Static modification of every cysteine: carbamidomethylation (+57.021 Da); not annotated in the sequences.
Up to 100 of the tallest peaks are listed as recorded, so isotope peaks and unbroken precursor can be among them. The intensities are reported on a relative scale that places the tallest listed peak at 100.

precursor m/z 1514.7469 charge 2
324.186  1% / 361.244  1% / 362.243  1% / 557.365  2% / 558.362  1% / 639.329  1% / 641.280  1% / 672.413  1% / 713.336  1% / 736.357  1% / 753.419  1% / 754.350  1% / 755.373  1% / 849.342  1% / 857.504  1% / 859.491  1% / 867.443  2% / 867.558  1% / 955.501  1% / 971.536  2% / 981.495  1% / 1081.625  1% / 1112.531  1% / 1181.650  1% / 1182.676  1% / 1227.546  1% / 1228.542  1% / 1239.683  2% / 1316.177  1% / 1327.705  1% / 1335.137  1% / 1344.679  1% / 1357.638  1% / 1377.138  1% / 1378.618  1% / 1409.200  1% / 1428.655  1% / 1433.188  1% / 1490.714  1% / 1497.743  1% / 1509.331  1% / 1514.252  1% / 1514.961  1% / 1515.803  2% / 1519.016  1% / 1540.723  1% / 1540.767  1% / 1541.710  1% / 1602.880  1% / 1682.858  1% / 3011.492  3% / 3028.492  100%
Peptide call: DPEGELLLGGMDEALYSGPINWNPVTLK (uncertain, 60%) or other (uncertain, 40%)
Assignments:
361.24: y3
557.37: y5
641.28: b6
736.36: b7-H2O
754.35: b7
857.50: y7
867.44: b8
971.54: y8
981.50: b10
1112.53: b11
1181.65: y10
1227.55: b12
1228.54: b12 isotope
1540.72: b15
3028.49: parent

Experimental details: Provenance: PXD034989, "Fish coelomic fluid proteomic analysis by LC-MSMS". The sample was digested using trypsin. MS instrument: timsTOF Pro.